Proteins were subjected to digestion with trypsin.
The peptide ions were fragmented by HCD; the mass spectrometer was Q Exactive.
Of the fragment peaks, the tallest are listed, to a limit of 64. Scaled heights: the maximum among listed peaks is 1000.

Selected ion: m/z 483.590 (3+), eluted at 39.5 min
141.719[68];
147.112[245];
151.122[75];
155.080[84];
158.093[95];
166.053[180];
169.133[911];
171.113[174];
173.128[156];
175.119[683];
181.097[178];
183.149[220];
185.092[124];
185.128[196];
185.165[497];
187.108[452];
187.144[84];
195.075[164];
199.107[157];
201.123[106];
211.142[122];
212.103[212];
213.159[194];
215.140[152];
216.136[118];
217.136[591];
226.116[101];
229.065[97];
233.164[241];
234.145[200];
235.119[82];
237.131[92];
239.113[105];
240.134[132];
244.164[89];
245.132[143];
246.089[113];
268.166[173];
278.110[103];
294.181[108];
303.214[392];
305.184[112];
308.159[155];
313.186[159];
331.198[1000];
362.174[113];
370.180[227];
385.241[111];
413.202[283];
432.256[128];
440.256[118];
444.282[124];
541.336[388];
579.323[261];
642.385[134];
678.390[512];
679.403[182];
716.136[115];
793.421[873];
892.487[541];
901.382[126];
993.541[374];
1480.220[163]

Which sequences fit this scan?
IMNPTVDVFEKR [0.99]

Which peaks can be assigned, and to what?
* 158.09 = y1-NH3+
* 175.12 = y1+
* 217.14 = a2+
* 245.13 = b2+
* 303.21 = y2+
* 362.17 = internal DVF
* 413.20 = internal PTVD
* 432.26 = y3+
* 579.32 = y4+
* 678.39 = y5+
* 793.42 = y6+
* 892.49 = y7+
* 993.54 = y8+

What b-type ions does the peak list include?
b2.